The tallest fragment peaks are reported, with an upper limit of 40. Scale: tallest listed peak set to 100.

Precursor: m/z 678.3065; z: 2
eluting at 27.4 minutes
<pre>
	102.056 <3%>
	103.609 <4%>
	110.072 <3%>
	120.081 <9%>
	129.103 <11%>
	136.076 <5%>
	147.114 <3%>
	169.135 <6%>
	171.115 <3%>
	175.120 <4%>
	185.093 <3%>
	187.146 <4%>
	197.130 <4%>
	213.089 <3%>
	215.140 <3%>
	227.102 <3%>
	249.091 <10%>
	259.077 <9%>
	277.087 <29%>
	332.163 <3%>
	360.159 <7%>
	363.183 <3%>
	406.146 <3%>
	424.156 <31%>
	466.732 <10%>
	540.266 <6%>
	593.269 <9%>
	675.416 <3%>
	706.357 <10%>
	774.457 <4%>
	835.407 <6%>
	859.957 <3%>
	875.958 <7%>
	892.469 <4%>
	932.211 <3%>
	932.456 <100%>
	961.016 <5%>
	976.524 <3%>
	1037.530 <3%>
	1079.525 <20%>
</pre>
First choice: M[Oxidation]EFPELTEMGR
Confidence in the match: 99%
Formula: C57H90N14O20S2
Error: +6.4 ppm
Explained intensity: 79%
Bonds covered: 7 of 10
Organism: Acididesulfobacillus acetoxydans
Observed mass: 1354.598 Da
Assigned peaks:
102.056  imm E
120.081  imm F
175.120  y1+
187.146  int. LT-CO
197.130  int. LT-H2O
213.089  b2-CH4SO+
215.140  int. LT
227.102  int. PE
249.091  a2+
259.077  b2-H2O+
277.087  b2+
360.159  b3-CH4SO+
363.183  y3+
406.146  b3-H2O+
424.156  b3+
466.732  y8++
540.266  y9++
593.269  y5+
706.357  y6+
835.407  y7+
932.456  y8+
1079.525  y9+

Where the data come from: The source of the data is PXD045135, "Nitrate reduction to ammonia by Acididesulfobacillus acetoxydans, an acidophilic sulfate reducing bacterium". The sample material stems from Acididesulfobacillus acetoxydans. Experimental condition: strain: DSM 29876; material: cells; medium: anoxic basal medium with glycerol and yeast extract; time: mid-exponential phase; treatment: sulfate as electron acceptor (20 mM sulfate). For digestion, trypsin was used. MS2 spectra: HCD, acquired on Orbitrap Exploris 480.